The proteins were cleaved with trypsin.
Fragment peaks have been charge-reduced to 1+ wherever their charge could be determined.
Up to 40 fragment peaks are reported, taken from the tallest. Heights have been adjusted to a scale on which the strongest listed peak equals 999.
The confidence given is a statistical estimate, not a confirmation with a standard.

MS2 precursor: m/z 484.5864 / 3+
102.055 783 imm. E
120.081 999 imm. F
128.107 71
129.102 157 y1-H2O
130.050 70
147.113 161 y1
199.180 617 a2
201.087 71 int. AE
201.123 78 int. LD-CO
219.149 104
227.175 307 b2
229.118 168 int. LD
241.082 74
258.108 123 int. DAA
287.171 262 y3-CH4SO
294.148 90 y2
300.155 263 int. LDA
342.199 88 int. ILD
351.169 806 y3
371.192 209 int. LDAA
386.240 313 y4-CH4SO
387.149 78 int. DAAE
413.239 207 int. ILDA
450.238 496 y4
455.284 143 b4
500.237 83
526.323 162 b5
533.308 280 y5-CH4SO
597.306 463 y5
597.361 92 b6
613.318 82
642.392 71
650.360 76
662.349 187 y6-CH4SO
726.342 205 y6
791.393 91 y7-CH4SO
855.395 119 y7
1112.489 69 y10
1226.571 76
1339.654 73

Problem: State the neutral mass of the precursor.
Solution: Mass (neutral) 1450.737 Da, computed as (m/z − 1.00728) × 3.

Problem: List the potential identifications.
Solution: {"LILDAAEEFVGM(+15.99)K": 0.99}

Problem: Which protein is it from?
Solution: FRIGIDA-like protein (LOC104217606, A0A1U7VML4, Nicotiana sylvestris), residues 163 to 175; number of other genes with the same peptide: 2.

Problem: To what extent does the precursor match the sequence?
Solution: The calculated value is m/z 484.5865, and the resulting error is -0.3 ppm.